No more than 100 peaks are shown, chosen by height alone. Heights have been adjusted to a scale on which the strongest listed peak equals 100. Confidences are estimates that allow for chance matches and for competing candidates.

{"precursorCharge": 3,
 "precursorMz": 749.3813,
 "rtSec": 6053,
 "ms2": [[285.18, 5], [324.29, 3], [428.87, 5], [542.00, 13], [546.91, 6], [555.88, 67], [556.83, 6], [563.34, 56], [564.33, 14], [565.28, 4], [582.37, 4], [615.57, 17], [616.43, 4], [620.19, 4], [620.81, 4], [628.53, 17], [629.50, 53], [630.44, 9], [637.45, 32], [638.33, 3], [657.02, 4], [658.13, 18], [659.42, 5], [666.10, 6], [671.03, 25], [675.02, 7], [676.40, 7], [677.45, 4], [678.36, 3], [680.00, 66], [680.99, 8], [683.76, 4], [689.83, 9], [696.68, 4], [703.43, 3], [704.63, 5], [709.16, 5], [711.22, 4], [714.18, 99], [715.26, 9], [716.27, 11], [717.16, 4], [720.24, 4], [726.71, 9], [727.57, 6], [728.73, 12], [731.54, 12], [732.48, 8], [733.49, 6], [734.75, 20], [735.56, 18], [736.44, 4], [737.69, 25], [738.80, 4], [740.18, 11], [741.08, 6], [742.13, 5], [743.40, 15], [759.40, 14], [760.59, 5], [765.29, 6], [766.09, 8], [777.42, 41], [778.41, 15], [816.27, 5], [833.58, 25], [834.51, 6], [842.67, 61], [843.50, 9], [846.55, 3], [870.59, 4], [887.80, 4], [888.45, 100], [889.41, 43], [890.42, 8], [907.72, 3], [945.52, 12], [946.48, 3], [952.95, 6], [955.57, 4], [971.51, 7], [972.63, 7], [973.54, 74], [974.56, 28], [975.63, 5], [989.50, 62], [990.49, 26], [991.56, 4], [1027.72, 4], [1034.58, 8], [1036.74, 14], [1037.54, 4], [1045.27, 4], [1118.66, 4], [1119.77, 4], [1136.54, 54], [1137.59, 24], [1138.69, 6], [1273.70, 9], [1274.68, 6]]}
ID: (+229.16)-MSDLTPVHFTPLDSSVDR, probability 99%
Formula: C95[13C]4H157N24[15N]O32S
Error: -1.4 ppm
Explained intensity: 64%
Cleavages seen: 9 of 17
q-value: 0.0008
From protein: Nitric oxide synthase-interacting protein (NOSIP, Q9Y314)
Species: Homo sapiens
Observed mass: 2245.122 Da
Residues whose order the peaks leave open: M1-L4, P6-V7, L12-D13, S14-D17
Peaks accounted for: y8 888.45 | b7 973.54 | b8²⁺ 555.88 | b10²⁺ 680.00 | y9 989.50 | y15²⁺ or b13²⁺ 842.67 | y5 563.34 | y10 1136.54 | b9²⁺ 629.50 | y8 iso1 889.41 | b5 777.42 | y11²⁺ 637.45 | b7 iso1 974.56 | y9 iso1 990.49 | b10-H2O²⁺ 671.03 | b13-H2O²⁺ or y15-H2O²⁺ 833.58 | y10 iso1 1137.59 | y11-H2O²⁺ 628.53 | parent-H2O³⁺ 743.40 | b5 iso1 778.41 | y5 iso1 564.33 | b5-H2O 759.40 | b17²⁺ 1036.74 | b11²⁺ 728.73 | a7 945.52 | y11 1273.70 | y9-H2O 971.51 | b4 676.40 | y11 iso1 1274.68 | b5-H2O iso1 760.59 | b7-H2O 955.57 | b4 iso1 677.45

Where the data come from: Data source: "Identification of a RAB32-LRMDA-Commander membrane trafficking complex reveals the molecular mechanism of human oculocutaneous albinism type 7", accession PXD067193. Material from Homo sapiens was analysed. The protease used was trypsin. Note that fragmentation was by CID. Low-resolution MS/MS; allow 0.5 m/z on fragment masses.